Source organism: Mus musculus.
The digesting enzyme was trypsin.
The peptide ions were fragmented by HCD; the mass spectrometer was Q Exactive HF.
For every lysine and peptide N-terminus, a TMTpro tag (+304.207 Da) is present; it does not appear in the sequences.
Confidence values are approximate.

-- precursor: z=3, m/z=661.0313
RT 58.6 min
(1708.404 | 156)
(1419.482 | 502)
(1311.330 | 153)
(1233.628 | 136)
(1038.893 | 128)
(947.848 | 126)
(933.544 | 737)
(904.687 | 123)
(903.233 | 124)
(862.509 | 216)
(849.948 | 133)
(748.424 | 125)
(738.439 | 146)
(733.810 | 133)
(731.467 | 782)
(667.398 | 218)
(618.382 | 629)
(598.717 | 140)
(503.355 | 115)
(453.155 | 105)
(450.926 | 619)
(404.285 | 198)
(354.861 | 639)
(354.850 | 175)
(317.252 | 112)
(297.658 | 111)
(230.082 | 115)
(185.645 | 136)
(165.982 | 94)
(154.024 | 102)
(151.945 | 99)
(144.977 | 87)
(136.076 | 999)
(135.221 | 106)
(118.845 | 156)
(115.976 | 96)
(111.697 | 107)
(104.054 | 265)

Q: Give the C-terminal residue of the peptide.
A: Glutamate (E)

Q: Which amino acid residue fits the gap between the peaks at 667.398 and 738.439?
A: Spacing 71.041 -> alanine (A), residue mass 71.037.

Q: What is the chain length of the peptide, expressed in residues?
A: 12 residues long.

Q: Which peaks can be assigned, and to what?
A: 667.398 (y3 +SKE), 738.439 (y4 +A), 404.285 (b1 +V), 503.355 (b2 +V), 618.382 (b3 +D), 731.467 (b4 +L), 862.509 (b5 +M), 933.544 (b6 +A), 104.054 (M immonium), 136.076 (Y immonium)

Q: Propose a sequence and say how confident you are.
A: VVDLMAYM[+15.9949]ASKE
Certainty: almost certain, 99%

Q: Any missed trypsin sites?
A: 1 missed: after K11.

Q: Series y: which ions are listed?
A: y3 and y4.